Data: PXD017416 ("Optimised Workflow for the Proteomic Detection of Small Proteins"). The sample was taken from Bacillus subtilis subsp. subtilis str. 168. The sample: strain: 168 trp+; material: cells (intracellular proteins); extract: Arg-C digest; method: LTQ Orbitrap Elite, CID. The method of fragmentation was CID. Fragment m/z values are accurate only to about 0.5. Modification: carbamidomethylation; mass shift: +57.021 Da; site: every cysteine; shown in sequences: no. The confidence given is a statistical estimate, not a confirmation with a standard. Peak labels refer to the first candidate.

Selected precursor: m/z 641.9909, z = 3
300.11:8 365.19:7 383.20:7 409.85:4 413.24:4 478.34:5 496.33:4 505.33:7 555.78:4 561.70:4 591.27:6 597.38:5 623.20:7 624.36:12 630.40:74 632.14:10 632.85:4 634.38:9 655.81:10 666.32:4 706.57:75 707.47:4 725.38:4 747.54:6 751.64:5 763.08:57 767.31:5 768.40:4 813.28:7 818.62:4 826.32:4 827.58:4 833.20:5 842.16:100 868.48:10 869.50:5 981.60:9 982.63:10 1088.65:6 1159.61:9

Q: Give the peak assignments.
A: 842.16: y15²⁺ | 706.57: y12²⁺ | 763.08: y13²⁺ | 655.81: y11²⁺ | 1159.61: b11-H2O | 634.38: y5 | 505.33: y4 | 383.20: b4-NH3 | 591.27: y10²⁺ | 747.54: y6 | 1088.65: b10-H2O | 597.38: b6-NH3 | 725.38: b7-H2O | 409.85: y7²⁺ | 818.62: y7

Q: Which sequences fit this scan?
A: QIGTLTETFDAIEMAKR (confidence 99%)

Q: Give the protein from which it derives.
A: Enolase (eno, P37869), residues 342 to 358.

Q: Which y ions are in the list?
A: y4, y5, y6, y7, y10, y11, y12, y13 and y15.